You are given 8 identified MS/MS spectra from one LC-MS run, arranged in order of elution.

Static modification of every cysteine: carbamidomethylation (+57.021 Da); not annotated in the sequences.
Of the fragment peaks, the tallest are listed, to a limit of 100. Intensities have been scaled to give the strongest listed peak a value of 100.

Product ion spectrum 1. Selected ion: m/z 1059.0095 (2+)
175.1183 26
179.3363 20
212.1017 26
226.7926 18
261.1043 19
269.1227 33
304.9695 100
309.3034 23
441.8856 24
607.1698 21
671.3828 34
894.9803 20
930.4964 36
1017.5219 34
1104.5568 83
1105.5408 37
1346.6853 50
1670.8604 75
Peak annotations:
| m/z | ion |
|---|---|
| 1104.5568 | y11 |
| 1670.8604 | y16 |
| 1346.6853 | y13 |
| 930.4964 | y9 |
| 671.3828 | y6 |
| 1017.5219 | y10 |
| 269.1227 | b3-H2O |
| 175.1183 | y1 |
| 212.1017 | int. PN |
Best match: GTQCPNLEISSATSPASLQR (90%)
Mods: only the fixed ones; Monoisotopic mass: 2116.0219 Da; Error: -8.2 ppm; Matched intensity: 58%; Cleavages seen: 7 of 19; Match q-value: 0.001

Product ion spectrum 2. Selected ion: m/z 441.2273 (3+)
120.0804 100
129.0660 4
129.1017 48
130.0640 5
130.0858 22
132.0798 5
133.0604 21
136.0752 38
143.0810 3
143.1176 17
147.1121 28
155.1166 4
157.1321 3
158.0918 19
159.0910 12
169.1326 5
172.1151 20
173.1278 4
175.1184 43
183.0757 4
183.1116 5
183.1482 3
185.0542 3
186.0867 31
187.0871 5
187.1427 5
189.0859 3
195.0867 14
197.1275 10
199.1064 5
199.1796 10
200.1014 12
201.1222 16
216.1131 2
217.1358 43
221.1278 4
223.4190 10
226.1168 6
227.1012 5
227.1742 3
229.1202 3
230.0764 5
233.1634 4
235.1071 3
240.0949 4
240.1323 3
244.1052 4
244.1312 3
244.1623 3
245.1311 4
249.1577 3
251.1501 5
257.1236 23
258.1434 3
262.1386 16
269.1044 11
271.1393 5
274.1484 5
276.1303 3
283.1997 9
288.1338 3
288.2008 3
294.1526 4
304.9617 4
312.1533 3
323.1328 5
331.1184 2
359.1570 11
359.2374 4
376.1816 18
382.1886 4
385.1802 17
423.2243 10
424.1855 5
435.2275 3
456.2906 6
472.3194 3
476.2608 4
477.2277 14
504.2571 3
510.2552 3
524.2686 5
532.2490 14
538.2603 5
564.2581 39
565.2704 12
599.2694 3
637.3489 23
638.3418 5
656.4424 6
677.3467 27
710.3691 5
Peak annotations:
| m/z | ion |
|---|---|
| 120.0804 | imm. F |
| 129.1017 | y1-H2O |
| 564.2581 | y5 |
| 186.0867 | b2 |
| 147.1121 | y1 |
| 677.3467 | y6 |
| 257.1236 | b3 |
| 130.0858 | y1-NH3 |
| 158.0918 | a2 |
| 376.1816 | y3 |
| 385.1802 | b4 |
| 262.1386 | y2 |
| 532.2490 | b5 |
| 477.2277 | y4 |
| 359.1570 | y3-NH3 |
| 271.1393 | int. AAQ |
| 240.0949 | b3-NH3 |
| 504.2571 | a5 |
| 244.1312 | y2-H2O |
| 435.2275 | precursor-H2O+++ |
Best match: NAAQFLLSTNDK (99%)
Mods: none; Monoisotopic mass: 1320.6674 Da; Error: -5.5 ppm; Matched intensity: 45%; Cleavages seen: 10 of 11; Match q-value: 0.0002

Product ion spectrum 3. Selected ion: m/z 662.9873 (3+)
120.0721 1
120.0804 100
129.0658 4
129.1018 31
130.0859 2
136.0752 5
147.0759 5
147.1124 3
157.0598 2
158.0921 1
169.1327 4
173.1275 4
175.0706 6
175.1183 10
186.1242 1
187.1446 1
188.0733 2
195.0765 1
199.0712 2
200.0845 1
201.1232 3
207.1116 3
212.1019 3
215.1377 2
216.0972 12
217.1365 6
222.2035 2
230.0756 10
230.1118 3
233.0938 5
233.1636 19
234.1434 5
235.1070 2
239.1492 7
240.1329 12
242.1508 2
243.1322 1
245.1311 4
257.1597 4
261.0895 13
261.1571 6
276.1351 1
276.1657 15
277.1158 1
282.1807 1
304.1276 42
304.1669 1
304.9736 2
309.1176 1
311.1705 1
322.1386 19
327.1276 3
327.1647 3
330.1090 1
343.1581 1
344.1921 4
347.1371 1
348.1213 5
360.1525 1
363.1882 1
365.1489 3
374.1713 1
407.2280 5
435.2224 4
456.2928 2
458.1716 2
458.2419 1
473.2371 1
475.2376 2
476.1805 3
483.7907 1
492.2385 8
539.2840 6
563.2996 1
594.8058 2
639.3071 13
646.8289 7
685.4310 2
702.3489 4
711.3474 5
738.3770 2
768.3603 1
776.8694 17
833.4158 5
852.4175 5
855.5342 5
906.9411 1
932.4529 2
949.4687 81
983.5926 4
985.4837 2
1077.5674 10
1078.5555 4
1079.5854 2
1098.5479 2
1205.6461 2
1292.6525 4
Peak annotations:
| m/z | ion |
|---|---|
| 120.0804 | imm. F |
| 949.4687 | y8 |
| 304.1276 | b3-H2O |
| 233.1636 | int. FI-CO |
| 322.1386 | b3 |
| 776.8694 | y13++ |
| 276.1657 | y2 |
| 261.0895 | int. ME |
| 639.3071 | y5 |
| 216.0972 | int. SQ |
| 175.1183 | y1 |
| 1077.5674 | y9 |
| 492.2385 | y4 |
| 646.8289 | y11++ |
| 261.1571 | int. FI |
| 539.2840 | y9++ |
| 217.1365 | int. IM-CO |
| 175.0706 | b2 |
| 233.0938 | int. ME-CO |
| 348.1213 | int. MES |
| 147.0759 | a2 |
| 852.4175 | y7 |
| 711.3474 | y12++ |
| 833.4158 | y14++ |
| 407.2280 | a4 |
| 245.1311 | int. IM |
| 344.1921 | int. SQK |
| 435.2224 | b4 |
| 1292.6525 | y11 |
| 702.3489 | y12-H2O++ |
| 257.1597 | int. QK |
| 212.1019 | int. PN |
| 476.1805 | int. MESQ |
| 207.1116 | int. SF-CO |
| 235.1070 | int. SF |
| 738.3770 | y6 |
| 157.0598 | b2-H2O |
| 594.8058 | y10-NH3++ |
| 932.4529 | y8-NH3 |
| 475.2376 | y8++ |
| 374.1713 | int. IME |
| 768.3603 | y13-NH3++ |
| 473.2371 | int. ESQK |
| 311.1705 | int. PNV |
| 330.1090 | int. MES-H2O |
| 158.0921 | y1-NH3 |
Best match: SSFIMESQKPNVFSETR (99%)
Mods: none; Monoisotopic mass: 1985.9517 Da; Error: -5.8 ppm; Matched intensity: 75%; Cleavages seen: 13 of 16; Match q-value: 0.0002

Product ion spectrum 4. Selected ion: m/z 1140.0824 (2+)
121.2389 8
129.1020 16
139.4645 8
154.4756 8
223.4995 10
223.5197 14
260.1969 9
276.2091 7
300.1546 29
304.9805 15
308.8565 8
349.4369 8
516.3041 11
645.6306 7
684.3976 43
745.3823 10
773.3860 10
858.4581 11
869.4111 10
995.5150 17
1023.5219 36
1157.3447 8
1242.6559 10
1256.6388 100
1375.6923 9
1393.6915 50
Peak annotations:
| m/z | ion |
|---|---|
| 1256.6388 | y13 |
| 1393.6915 | y14 |
| 684.3976 | y7 |
| 1023.5219 | b9 |
| 300.1546 | b3 |
| 129.1020 | y1-H2O |
| 858.4581 | y9 |
| 516.3041 | y5 |
| 745.3823 | y15-NH3++ |
| 773.3860 | b7 |
| 1375.6923 | y14-H2O |
| 260.1969 | y2 |
Best match: LGELTMQLHPVSDSSPAGAQIK (90%)
Mods: none; Monoisotopic mass: 2278.1627 Da; Error: -5.5 ppm; Matched intensity: 71%; Cleavages seen: 8 of 21; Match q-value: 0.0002

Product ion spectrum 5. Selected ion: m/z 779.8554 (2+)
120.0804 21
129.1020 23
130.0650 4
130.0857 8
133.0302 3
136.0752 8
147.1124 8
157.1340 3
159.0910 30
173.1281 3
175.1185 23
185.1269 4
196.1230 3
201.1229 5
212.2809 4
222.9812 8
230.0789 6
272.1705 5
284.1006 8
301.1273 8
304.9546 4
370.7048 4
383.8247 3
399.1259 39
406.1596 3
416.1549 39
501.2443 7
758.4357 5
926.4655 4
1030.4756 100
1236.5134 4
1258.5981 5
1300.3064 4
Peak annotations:
| m/z | ion |
|---|---|
| 1030.4756 | y10 |
| 416.1549 | b3 |
| 399.1259 | b3-NH3 |
| 159.0910 | imm. W |
| 175.1185 | y1 |
| 301.1273 | b2 |
| 284.1006 | b2-NH3 |
| 1258.5981 | y12 |
| 272.1705 | y2 |
Best match: WNDIPSAGSPMMPR (90%)
Mods: none; Monoisotopic mass: 1557.7068 Da; Error: -6.8 ppm; Matched intensity: 63%; Cleavages seen: 5 of 13; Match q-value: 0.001

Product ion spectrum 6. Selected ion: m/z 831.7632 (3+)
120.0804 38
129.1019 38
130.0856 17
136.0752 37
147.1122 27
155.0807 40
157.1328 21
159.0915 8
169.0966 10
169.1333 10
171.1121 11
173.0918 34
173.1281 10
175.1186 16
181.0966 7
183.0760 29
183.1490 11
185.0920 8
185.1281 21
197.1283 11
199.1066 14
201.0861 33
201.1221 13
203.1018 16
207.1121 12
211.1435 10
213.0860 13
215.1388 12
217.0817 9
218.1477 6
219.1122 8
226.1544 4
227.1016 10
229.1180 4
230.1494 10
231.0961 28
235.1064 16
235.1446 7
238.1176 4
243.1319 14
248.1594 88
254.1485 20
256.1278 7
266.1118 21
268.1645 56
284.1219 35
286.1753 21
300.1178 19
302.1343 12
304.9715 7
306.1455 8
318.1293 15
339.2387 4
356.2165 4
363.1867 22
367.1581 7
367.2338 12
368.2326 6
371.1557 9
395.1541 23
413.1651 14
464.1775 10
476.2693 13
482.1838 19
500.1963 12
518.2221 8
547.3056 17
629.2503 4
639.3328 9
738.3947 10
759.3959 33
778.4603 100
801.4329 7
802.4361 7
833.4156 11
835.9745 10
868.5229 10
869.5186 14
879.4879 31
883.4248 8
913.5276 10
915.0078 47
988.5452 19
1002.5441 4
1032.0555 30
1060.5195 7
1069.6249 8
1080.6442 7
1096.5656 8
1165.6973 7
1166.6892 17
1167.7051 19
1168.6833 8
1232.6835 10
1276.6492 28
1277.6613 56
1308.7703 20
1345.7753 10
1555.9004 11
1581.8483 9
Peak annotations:
| m/z | ion |
|---|---|
| 778.4603 | y14++ |
| 248.1594 | y2 |
| 268.1645 | int. PVA |
| 915.0078 | y17++ |
| 129.1019 | y1-H2O |
| 120.0804 | imm. F |
| 136.0752 | imm. Y |
| 284.1219 | b3-H2O |
| 173.0918 | a2 |
| 201.0861 | b2 |
| 879.4879 | y16++ |
| 1032.0555 | y19++ |
| 183.0760 | b2-H2O |
| 231.0961 | int. TE |
| 147.1122 | y1 |
| 363.1867 | y3 |
| 185.1281 | int. AL |
| 157.1328 | int. AL-CO |
| 988.5452 | y18++ |
| 300.1178 | int. SDP |
| 130.0856 | y1-NH3 |
| 547.3056 | y5 |
| 203.1018 | int. TE-CO |
| 235.1064 | int. SF |
| 318.1293 | int. TES |
| 413.1651 | b4-H2O |
| 476.2693 | y4 |
| 201.1221 | int. LD-CO |
| 213.0860 | int. DP |
| 207.1121 | int. SF-CO |
| 500.1963 | b5-H2O |
| 302.1343 | b3 |
| 367.2338 | int. PVAV |
| 183.1490 | int. PI-CO |
| 197.1283 | int. PV |
| 1555.9004 | y14 |
| 171.1121 | int. VA |
| 169.1333 | int. PV-CO |
| 230.1494 | y2-H2O |
| 835.9745 | y15++ |
| 913.5276 | y9 |
| 211.1435 | int. PI |
| 1232.6835 | y11 |
| 1345.7753 | y12 |
| 217.0817 | int. ES |
| 371.1557 | int. ASDP |
| 1069.6249 | y10 |
| 185.0920 | int. DP-CO |
| 219.1122 | int. FA |
| 306.1455 | int. SFA |
| 229.1180 | int. LD |
Best match: EATESFASDPILYRPVAVALDTK (99%)
Mods: none; Monoisotopic mass: 2492.2799 Da; Error: -4.8 ppm; Matched intensity: 64%; Cleavages seen: 17 of 22; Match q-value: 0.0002

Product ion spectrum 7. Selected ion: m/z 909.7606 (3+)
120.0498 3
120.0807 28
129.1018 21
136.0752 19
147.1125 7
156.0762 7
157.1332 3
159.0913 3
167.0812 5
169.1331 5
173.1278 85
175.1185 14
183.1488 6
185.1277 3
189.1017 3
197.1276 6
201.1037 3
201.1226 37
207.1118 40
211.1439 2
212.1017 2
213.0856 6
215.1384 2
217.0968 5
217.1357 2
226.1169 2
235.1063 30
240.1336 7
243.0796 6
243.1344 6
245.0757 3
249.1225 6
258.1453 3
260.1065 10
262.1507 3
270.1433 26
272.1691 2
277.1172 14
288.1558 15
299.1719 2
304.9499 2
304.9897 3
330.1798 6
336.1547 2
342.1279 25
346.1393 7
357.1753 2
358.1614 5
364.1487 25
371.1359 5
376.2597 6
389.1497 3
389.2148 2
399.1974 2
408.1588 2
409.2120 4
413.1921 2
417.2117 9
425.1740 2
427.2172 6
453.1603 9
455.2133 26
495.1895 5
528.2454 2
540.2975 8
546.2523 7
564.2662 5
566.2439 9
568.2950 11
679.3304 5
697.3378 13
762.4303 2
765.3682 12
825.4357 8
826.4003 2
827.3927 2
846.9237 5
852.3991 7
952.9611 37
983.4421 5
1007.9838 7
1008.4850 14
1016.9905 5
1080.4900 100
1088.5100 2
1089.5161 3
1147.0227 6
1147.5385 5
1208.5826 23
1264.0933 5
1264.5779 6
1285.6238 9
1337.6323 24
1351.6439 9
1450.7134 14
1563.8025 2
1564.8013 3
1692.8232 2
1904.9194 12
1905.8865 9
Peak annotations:
| m/z | ion |
|---|---|
| 1080.4900 | y9 |
| 173.1278 | a2 |
| 207.1118 | int. SF-CO |
| 201.1226 | b2 |
| 952.9611 | y16++ |
| 235.1063 | int. SF |
| 120.0807 | imm. F |
| 270.1433 | b3-H2O |
| 455.2133 | int. PDEL |
| 364.1487 | int. SFE |
| 342.1279 | int. PDE |
| 1337.6323 | y11 |
| 1208.5826 | y10 |
| 136.0752 | imm. Y |
| 288.1558 | b3 |
| 277.1172 | int. FE |
| 175.1185 | y1 |
| 1008.4850 | y17-NH3++ |
| 1450.7134 | y12 |
| 697.3378 | int. PDELLE |
| 765.3682 | y6 |
| 1904.9194 | y16 |
| 568.2950 | int. PDELL |
| 260.1065 | int. MQ |
| 417.2117 | b4-H2O |
| 240.1336 | int. EK-H2O |
| 546.2523 | b5-H2O |
| 852.3991 | y7 |
| 1007.9838 | y17-H2O++ |
| 346.1393 | int. SFE-H2O |
| 213.0856 | int. PD |
| 249.1225 | int. FE-CO |
| 1147.0227 | y19++ |
| 243.1344 | int. EL |
| 846.9237 | y14++ |
| 983.4421 | y8 |
| 217.0968 | int. SF-H2O |
| 495.1895 | int. SFEM |
| 1264.0933 | y21++ |
| 564.2662 | b5 |
| 1016.9905 | y17++ |
| 371.1359 | int. EMQ-H2O |
| 358.1614 | int. DEL |
| 409.2120 | y3 |
| 245.0757 | int. DE |
| 389.1497 | int. EMQ |
| 258.1453 | int. EK |
| 1564.8013 | y13 13C |
| 1692.8232 | y14 |
| 1563.8025 | y13 |
| 215.1384 | int. EL-CO |
| 408.1588 | int. FEM |
| 226.1169 | int. QP |
Best match: SLSFEMQPDELLEKPMSPMQYAR (99%)
Mods: none; Monoisotopic mass: 2726.2754 Da; Error: -5.7 ppm; Matched intensity: 78%; Cleavages seen: 17 of 22; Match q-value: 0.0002

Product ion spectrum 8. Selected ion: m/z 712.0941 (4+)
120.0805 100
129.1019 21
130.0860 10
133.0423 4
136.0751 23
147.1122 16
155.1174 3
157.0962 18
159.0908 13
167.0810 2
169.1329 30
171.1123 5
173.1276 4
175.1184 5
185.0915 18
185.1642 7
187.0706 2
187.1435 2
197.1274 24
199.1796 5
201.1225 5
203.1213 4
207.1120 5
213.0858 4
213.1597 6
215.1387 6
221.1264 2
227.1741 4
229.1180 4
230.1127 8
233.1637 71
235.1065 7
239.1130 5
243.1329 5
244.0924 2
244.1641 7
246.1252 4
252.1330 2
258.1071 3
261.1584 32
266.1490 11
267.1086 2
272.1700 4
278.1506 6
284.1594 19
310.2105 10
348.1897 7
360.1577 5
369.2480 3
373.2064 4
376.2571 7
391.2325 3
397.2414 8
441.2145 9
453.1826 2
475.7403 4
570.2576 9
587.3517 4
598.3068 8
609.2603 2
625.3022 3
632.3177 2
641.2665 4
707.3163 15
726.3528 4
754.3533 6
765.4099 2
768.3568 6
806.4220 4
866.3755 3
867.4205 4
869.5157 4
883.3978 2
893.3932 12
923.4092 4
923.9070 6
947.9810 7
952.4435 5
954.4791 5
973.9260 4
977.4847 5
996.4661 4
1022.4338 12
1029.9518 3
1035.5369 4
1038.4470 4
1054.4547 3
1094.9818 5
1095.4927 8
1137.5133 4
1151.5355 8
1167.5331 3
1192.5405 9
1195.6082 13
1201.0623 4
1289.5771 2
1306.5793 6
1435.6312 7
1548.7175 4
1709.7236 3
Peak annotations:
| m/z | ion |
|---|---|
| 120.0805 | imm. F |
| 233.1637 | a2 |
| 261.1584 | b2 |
| 169.1329 | int. PV-CO |
| 197.1274 | int. PV |
| 136.0751 | imm. Y |
| 129.1019 | y1-H2O |
| 284.1594 | int. SPV |
| 185.0915 | int. SP |
| 157.0962 | int. SP-CO |
| 147.1122 | y1 |
| 707.3163 | y5 |
| 159.0908 | imm. W |
| 1022.4338 | y7 |
| 893.3932 | y6 |
| 266.1490 | int. SPV-H2O |
| 310.2105 | int. PVL |
| 130.0860 | y1-NH3 |
| 441.2145 | y3 |
| 570.2576 | y4 |
| 1192.5405 | y9 |
| 1151.5355 | y18++ |
| 1095.4927 | y17++ 13C |
| 397.2414 | int. SPVL |
| 348.1897 | b3 |
| 235.1065 | int. FS |
| 185.1642 | int. VL-CO |
| 1435.6312 | y11 |
| 923.9070 | y14++ 13C |
| 1306.5793 | y10 |
| 215.1387 | int. LE-CO |
| 213.1597 | int. VL |
| 278.1506 | y2 |
| 243.1329 | int. LE |
| 199.1796 | int. LL-CO |
| 1094.9818 | y17++ |
| 239.1130 | int. TH |
| 207.1120 | int. FS-CO |
| 171.1123 | int. GL |
| 227.1741 | int. LL |
| 1548.7175 | y12 |
| 923.4092 | y14++ |
| 973.9260 | y15++ |
| 1038.4470 | y16++ |
| 1201.0623 | y19++ |
| 133.0423 | imm. C(cam) |
| 625.3022 | y20++++ |
| 167.0810 | int. SP-H2O |
| 453.1826 | int. EWH |
| 244.0924 | int. EN |
| 267.1086 | int. HE |
Best match: LFSPVLLETHCIENGLEWHEYMK (99%)
Mods: only the fixed ones; Monoisotopic mass: 2844.3615 Da; Error: -5.0 ppm; Matched intensity: 75%; Cleavages seen: 19 of 22; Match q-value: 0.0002

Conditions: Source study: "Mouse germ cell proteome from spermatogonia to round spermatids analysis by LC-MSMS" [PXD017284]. The biological source of the sample is Mus musculus. The protease used was trypsin. Instrument: Q Exactive HF, HCD.